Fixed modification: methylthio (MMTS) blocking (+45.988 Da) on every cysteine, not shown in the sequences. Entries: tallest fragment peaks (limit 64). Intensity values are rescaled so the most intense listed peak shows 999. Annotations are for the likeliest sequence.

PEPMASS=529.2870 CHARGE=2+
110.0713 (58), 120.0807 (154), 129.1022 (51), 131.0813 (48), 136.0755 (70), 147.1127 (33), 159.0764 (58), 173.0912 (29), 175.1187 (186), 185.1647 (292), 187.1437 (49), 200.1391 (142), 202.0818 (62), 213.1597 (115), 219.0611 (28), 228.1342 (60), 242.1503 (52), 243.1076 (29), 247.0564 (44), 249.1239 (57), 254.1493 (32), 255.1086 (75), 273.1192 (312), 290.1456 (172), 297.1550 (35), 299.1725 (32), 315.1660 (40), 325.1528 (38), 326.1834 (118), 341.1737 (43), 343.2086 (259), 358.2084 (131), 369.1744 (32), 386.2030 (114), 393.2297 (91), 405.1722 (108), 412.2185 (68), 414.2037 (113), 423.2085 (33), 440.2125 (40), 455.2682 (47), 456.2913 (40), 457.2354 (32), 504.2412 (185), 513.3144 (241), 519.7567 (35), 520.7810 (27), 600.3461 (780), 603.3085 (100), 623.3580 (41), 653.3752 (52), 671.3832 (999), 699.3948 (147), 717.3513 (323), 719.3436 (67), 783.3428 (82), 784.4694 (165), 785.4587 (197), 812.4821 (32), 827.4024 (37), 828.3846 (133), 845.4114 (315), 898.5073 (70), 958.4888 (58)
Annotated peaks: 175.1187 [y1+ +R], 290.1456 [y2+ +D], 405.1722 [y3+ +D], 504.2412 [y4+ +V], 603.3085 [y5+ +V], 717.3513 [y6+ +N], 845.4114 [y7+ +Q], 423.2085 [y7++], 958.4888 [y8+ +L], 213.1597 [b2+ +VL], 273.1192 [y2-NH3+], 827.4024 [y7-H2O+], 828.3846 [y7-NH3+], 414.2037 [y7-H2O++], 185.1647 [a2+]
Candidate: VLQNVVDDR (prob. 0.99)
Modified residues: none
Chemical formula: C44H76N14O16
Calculated monoisotopic mass: 1056.5564 Da
Bond coverage: 8 of 8
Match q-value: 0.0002
Stretches of unproven order: none

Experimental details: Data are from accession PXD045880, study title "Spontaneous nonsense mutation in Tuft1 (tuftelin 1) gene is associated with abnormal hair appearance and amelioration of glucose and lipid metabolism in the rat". Sample origin: Rattus norvegicus. The sample: strain: BXH6 recombinant inbred; material: liver; genotype: Tuft1 nonsense mutant. Cleavage enzyme: trypsin. Spectra were recorded on Orbitrap Exploris 480 using HCD fragmentation.